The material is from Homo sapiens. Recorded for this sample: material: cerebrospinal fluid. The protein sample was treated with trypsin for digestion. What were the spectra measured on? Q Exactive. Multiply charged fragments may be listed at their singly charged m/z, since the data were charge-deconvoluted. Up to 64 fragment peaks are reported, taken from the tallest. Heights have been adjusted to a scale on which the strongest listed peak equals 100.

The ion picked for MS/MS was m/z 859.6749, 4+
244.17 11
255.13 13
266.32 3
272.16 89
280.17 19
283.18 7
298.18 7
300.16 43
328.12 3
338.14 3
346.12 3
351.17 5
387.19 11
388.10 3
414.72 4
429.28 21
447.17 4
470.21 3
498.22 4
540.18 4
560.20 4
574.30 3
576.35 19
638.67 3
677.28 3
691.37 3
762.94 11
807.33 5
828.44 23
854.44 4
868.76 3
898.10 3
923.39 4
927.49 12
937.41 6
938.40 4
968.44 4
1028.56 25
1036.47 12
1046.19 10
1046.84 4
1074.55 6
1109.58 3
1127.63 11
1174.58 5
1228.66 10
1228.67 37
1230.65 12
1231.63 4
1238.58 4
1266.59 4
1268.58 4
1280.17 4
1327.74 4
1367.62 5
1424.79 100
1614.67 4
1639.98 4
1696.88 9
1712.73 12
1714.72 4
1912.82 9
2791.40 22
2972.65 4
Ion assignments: 429.28 -> y4; 576.35 -> y5; 691.37 -> y6; 828.44 -> y7; 414.72 -> y7++; 927.49 -> y8; 1028.56 -> y9; 1127.63 -> y10; 1228.67 -> y11; 1327.74 -> y12; 1424.79 -> y13; 1109.58 -> y21++; 1230.65 -> y23++; 1280.17 -> y24++; 2791.40 -> y26; 1046.19 -> y29+++; 300.16 -> b2; 387.19 -> b3; 1912.82 -> b17; 280.17 -> y5-NH3++; 498.22 -> b4-H2O; 272.16 -> a2; 283.18 -> internal PGK; 298.18 -> internal PVT; 328.12 -> internal SEE-H2O; 346.12 -> internal SEE; 447.17 -> internal SEET
Top hit: LE[Carbamidomethyl]SEETMVLEAHDAQGDVPVTVTVHDFPGKK
How sure: uncertain, 40%
Also possible: [Carbamidomethyl]-LESEETMVLEAHDAQGDVPVTVTVHDFPGKK (outside chance, 25%)
Measured neutral mass: 3434.670 Da